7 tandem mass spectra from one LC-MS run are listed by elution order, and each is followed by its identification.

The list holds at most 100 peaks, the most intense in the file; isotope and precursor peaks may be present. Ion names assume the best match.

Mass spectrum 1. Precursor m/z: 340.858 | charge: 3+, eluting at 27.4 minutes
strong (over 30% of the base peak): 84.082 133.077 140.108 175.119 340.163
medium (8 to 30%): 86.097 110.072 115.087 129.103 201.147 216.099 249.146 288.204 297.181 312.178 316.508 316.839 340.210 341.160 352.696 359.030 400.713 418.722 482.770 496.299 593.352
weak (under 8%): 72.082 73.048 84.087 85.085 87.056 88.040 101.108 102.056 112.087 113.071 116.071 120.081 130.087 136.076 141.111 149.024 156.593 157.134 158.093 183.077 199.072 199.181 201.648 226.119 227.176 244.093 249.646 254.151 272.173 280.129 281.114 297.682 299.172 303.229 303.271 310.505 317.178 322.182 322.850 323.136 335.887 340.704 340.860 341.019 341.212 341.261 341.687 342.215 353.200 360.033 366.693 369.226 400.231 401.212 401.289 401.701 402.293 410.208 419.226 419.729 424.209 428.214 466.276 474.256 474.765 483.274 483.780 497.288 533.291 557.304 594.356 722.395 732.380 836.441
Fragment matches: y(1) +R 175.119, y(2) +H 312.178, y(2)++ 156.593, y(3) +K(+56.03) 496.299, y(4) +P 593.352, y(4)++ 297.181, y(5) +E 722.395, y(6) +N 836.441, y(6)++ 418.722, b(2) +K(+56.03)N 299.172, b(3) +E 428.214, y(1)-NH3 158.093, y(5)-H2O++ 352.696, b(3)-H2O 410.208, a(1) 157.134, precursor+++ 340.860, immonium N 87.056, immonium E 102.056, immonium H 110.072, immonium R-NH3 112.087, y(4)++ iso1 297.682, y(5)-H2O++ iso1 353.200, y(6)++ iso1 419.226, y(4) iso1 594.356
Match: K(+56.03)NEPK(+56.03)HR
How sure: 90%

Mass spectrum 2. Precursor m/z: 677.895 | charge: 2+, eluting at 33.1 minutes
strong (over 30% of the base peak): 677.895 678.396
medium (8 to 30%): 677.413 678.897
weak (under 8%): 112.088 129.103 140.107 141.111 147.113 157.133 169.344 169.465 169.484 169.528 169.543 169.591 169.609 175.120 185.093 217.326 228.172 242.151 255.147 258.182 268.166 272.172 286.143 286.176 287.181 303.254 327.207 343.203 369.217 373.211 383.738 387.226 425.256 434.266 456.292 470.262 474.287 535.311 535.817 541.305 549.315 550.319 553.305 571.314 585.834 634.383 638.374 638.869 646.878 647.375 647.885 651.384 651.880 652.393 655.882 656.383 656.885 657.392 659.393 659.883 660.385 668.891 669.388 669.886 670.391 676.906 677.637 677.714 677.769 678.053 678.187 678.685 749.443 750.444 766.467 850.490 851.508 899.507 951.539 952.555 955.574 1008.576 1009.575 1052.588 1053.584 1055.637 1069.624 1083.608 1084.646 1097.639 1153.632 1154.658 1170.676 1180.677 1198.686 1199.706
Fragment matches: y(1) +R 175.120, y(2) +P 272.172, y(3) +K(+56.03) 456.292, y(6) +PGR 766.467, y(6)++ 383.738, y(7)++ +T 434.266, y(9) +TT 1069.624, y(9)++ 535.311, y(10) +T 1170.676, y(10)++ 585.834, b(2) +K(+56.03)T 286.176, b(3) +T 387.226, b(8) 899.507, b(9) +K(+56.03) 1083.608, b(10) +P 1180.677, y(2)-NH3 255.147, y(5)-NH3 652.393, y(6)-NH3 749.443, y(7)-NH3 850.490, y(7)-H2O++ 425.256, y(8)-NH3 951.539, y(9)-NH3 1052.588, y(10)-NH3 1153.632, b(2)-H2O 268.166, b(3)-H2O 369.217, b(4)-H2O 470.262, b(5)-H2O 571.314, a(1) 157.133, a(2) 258.182, precursor-H2O++ 668.891, precursor-NH3++ 669.388, precursor++ 677.895, immonium R-NH3 112.088, b(2) iso1 287.181, y(9)++ iso1 535.817, precursor-NH3++ iso1 669.886, precursor-NH3++ iso2 670.391, precursor++ iso1 678.396, precursor++ iso2 678.897, y(6)-NH3 iso1 750.444, y(9)-NH3 iso1 1053.584
Match: K(+56.03)TTTTPGRK(+56.03)PR
How sure: 85%
Competing matches: (+56.03)-KTTTTPGRK(+56.03)PR (confidence 5%)
The fragments leave the site open.

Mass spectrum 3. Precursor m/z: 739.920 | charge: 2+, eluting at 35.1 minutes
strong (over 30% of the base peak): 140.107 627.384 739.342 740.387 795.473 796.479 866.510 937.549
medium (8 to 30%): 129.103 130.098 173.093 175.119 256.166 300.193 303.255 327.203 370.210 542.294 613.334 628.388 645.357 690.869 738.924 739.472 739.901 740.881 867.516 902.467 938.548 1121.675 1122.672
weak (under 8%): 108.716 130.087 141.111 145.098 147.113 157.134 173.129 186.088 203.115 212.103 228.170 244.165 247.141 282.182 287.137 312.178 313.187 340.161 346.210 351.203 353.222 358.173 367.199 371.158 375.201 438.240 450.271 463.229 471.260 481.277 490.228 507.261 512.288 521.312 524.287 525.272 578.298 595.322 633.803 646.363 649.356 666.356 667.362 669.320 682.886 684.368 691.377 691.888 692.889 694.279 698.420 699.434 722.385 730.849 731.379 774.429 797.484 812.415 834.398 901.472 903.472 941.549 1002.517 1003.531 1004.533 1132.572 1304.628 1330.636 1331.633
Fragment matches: y(1) +K 147.113, y(3) +AQ 346.210, y(5) +PK(+56.03) 627.384, y(6) +A 698.420, y(7) +P 795.473, y(8) +A 866.510, y(9) +A 937.549, y(10) +K(+56.03) 1121.675, b(2) +AT 173.093, b(4) +GQ 358.173, b(5) +K(+56.03) 542.294, b(6) +A 613.334, b(7) +A 684.368, y(1)-H2O 129.103, y(1)-NH3 130.087, b(3)-H2O 212.103, b(4)-H2O 340.161, b(5)-H2O 524.287, b(5)-NH3 525.272, b(6)-H2O 595.322, b(7)-H2O 666.356, a(2) 145.098, int GQ 186.088, int K(+56.03)A-CO 228.170, int K(+56.03)A 256.166, int PK(+56.03) 282.182, int TGQ 287.137, int QK(+56.03) 313.187, int K(+56.03)AA 327.203, int APK(+56.03) 353.222, int GQK(+56.03) 370.210, int PAPK(+56.03) 450.271, int TGQK(+56.03) 471.260, int PK(+56.03)AQ 481.277, int PAPK(+56.03)A 521.312, y(5) iso1 628.388, b(7)-H2O iso1 667.362, y(7) iso1 796.479, y(7) iso2 797.484, y(8) iso1 867.516, y(9) iso1 938.548, y(10) iso1 1122.672
Match: ATGQK(+56.03)AAPAPK(+56.03)AQK
How sure: 90%

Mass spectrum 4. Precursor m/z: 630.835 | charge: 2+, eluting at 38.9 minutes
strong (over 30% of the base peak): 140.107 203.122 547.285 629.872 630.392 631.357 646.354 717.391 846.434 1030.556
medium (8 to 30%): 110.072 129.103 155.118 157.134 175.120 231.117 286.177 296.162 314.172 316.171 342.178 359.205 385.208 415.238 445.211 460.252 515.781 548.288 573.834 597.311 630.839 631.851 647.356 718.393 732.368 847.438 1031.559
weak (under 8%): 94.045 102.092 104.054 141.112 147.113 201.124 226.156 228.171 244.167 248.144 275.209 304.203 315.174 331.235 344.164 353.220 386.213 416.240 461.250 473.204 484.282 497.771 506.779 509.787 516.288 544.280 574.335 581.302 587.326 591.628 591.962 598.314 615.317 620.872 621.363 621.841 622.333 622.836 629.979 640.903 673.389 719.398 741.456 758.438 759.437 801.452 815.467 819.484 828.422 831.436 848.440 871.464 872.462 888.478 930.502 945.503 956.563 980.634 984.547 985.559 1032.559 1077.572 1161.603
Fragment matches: y(1) +R 175.120, y(3) +PS 359.205, y(4) +T 460.252, y(5) +S 547.285, y(6) +V 646.354, y(7) +A 717.391, y(8) +E 846.434, y(9) +K(+56.03) 1030.556, y(9)++ 515.781, y(10) +M 1161.603, y(10)++ 581.302, b(2) +VM 231.117, b(3) +K(+56.03) 415.238, b(4) +E 544.280, b(5) +A 615.317, y(3)-NH3 342.178, y(8)-H2O 828.422, y(9)-H2O++ 506.779, b(5)-H2O 597.311, a(2) 203.122, a(4) 516.288, a(5) 587.326, precursor++ 630.839, int K(+56.03)E-CO 286.177, int K(+56.03)E-H2O 296.162, int K(+56.03)E 314.172, int MK(+56.03) 316.171, int K(+56.03)EA 385.208, int MK(+56.03)E 445.211, immonium M 104.054, int K(+56.03)E iso1 315.174, int K(+56.03)EA iso1 386.213, b(3) iso1 416.240, y(5) iso1 548.288, b(5)-H2O iso1 598.314, y(6) iso1 647.356, y(7) iso1 718.393, y(7) iso2 719.398, y(8) iso1 847.438, y(8) iso2 848.440, y(9) iso1 1031.559, y(9) iso2 1032.559
Match: VMK(+56.03)EAVSTPSR
How sure: 90%

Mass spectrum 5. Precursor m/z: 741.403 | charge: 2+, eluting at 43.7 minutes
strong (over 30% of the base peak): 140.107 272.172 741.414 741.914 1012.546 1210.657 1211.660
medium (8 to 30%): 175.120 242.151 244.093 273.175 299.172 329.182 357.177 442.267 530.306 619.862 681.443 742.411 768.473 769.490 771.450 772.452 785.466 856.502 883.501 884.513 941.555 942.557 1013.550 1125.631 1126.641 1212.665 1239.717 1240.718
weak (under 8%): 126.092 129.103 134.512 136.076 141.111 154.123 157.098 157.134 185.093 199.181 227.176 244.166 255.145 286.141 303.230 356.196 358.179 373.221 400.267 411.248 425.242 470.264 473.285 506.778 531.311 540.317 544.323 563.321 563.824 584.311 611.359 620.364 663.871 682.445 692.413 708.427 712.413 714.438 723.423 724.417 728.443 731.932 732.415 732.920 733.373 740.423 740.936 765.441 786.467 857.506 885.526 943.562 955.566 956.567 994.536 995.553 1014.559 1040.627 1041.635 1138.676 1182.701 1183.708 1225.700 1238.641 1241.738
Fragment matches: y(2) +PK 244.166, y(3) +R 400.267, y(5) +PK(+56.03) 681.443, y(6) +S 768.473, y(7) +D 883.501, y(8) +E 1012.546, y(8)++ 506.778, y(9) +L 1125.631, y(9)++ 563.321, y(10)++ +L 619.862, b(3) +AGD 244.093, b(4) +L 357.177, b(5) +L 470.264, b(11) 1238.641, y(1)-H2O 129.103, y(8)-H2O 994.536, a(4) 329.182, a(5) 442.267, int GDL 286.141, b(4) iso1 358.179, y(9)++ iso1 563.824, y(10)++ iso1 620.364, y(5) iso1 682.445, y(8) iso1 1013.550, y(8) iso2 1014.559, y(9) iso1 1126.641
Match: AGDLLEDSPK(+56.03)RPK
How sure: 90%

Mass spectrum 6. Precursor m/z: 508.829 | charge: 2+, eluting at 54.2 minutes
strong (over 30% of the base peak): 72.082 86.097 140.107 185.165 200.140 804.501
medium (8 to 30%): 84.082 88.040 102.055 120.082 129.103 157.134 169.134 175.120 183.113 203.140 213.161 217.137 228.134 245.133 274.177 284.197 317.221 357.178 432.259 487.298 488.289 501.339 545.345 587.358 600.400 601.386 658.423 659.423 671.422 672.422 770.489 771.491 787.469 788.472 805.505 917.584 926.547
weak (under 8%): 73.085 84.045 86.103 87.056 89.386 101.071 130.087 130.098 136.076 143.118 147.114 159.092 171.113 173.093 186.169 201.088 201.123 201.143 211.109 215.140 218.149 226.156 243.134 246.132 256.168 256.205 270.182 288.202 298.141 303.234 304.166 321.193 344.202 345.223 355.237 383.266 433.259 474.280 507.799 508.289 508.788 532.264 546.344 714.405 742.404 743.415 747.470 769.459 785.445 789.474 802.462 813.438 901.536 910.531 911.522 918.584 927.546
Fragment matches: y(1) +K 147.114, y(2) +A 218.149, y(3) +V 317.221, y(4) +K(+56.03) 501.339, y(5) +V 600.400, y(6) +F 747.470, y(7) +G 804.501, y(8) +L 917.584, b(2) +VL 213.161, b(3) +G 270.182, y(1)-H2O 129.103, y(1)-NH3 130.087, y(2)-H2O 200.140, y(2)-NH3 201.123, y(7)-NH3 787.469, a(2) 185.165, int LG-CO 143.118, int LG 171.113, int VK(+56.03)-CO 256.205, int VK(+56.03) 284.197, int GFV 304.166, int K(+56.03)VA 355.237, int VK(+56.03)V 383.266, int GFVK(+56.03) 488.289, immonium V 72.082, immonium K-NH3 84.082, immonium L/I 86.097, immonium F 120.082, immonium V iso1 73.085, a(2) iso1 186.169, y(2)-H2O iso1 201.143, y(7)-NH3 iso1 788.472, y(7)-NH3 iso2 789.474, y(7) iso1 805.505, y(8) iso1 918.584
Match: VLGFVK(+56.03)VAK
How sure: 90%

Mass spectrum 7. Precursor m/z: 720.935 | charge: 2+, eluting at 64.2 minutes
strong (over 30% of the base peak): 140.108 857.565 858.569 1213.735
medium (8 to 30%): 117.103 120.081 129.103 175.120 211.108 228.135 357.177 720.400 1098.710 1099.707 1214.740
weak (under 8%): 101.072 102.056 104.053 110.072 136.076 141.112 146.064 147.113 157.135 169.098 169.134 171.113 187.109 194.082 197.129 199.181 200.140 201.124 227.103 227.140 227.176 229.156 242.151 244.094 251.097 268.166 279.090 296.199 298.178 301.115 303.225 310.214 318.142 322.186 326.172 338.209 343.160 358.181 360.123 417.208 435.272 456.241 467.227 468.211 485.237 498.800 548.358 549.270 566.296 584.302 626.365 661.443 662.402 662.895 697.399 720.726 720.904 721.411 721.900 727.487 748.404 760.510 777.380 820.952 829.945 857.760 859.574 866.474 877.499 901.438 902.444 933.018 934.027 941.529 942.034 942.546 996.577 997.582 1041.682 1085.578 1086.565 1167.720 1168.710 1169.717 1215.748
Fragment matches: y(1) +R 175.120, y(2) +F 322.186, y(3) +L 435.272, y(4) +L 548.358, y(5) +I 661.443, y(6) +V 760.510, y(7) +P 857.565, y(8) +K(+56.03) 1041.682, y(9) +G 1098.710, y(10) +D 1213.735, b(2) +VQ 228.135, b(3) +D 343.160, b(5) +GK(+56.03) 584.302, y(11)-H2O++ 662.402, b(2)-NH3 211.108, b(5)-H2O 566.296, a(2) 200.140, int PV-CO 169.134, int PV 197.129, int IL-CO 199.181, int IL 227.176, int GK(+56.03) 242.151, int QD 244.094, int QDG 301.115, int PVI 310.214, int DGK(+56.03) 357.177, int QDGK(+56.03) 485.237, immonium Q 101.072, immonium F 120.081, int DGK(+56.03) iso1 358.181, y(7) iso1 858.569, y(7) iso2 859.574, y(9) iso1 1099.707, y(10) iso1 1214.740, y(10) iso2 1215.748
Match: VQDGK(+56.03)PVILLFR
How sure: 90%

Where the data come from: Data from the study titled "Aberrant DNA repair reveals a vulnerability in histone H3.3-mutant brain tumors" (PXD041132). In terms of species, the sample is from Homo sapiens. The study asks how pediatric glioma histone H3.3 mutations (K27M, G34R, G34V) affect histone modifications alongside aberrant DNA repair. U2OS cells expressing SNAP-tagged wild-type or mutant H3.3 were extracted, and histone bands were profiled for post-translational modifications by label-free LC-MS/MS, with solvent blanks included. Experimental condition: strain: U2OS; material: cells (histone gel bands from total extract). Peptides were generated by digestion with trypsin. Measured on Q Exactive HF (HCD).